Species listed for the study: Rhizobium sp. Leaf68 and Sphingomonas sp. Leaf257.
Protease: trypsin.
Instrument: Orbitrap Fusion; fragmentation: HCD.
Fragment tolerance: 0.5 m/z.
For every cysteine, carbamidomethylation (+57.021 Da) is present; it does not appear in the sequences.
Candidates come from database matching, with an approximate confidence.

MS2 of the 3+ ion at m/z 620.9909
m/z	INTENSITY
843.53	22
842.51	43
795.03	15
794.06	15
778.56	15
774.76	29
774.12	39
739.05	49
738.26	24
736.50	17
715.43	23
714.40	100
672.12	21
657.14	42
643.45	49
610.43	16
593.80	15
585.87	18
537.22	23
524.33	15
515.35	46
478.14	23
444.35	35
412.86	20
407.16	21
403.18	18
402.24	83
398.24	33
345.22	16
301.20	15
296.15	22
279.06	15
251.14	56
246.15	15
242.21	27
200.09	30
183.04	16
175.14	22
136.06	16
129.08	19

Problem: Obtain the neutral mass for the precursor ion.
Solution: 1859.951 Da, found by subtracting 1.00728 from the m/z and multiplying the difference by 3.

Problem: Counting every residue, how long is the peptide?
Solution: The peptide is 17 residues long.

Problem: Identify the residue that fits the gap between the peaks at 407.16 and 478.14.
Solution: Difference 70.98, in line with alanine (A) (residue mass 71.04).

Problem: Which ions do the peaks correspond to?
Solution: 175.14 [y1], 246.15 [y2], 345.22 [y3], 402.24 [y4], 515.35 [y5], 643.45 [y6], 714.40 [y7], 842.51 [y8], 279.06 [b2], 407.16 [b3], 478.14 [b4], 251.14 [a2], 136.06 [Y immonium], 403.18 [y4 13C], 715.43 [y7 13C], 843.53 [y8 13C]

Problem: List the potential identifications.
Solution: DYQAQTAQIQAQIGVAR, secure

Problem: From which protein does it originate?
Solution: HlyD family secretion protein (N4G62_05415, A0ABU5LNE6, Sphingomonas sanguinis), residues 111 to 127.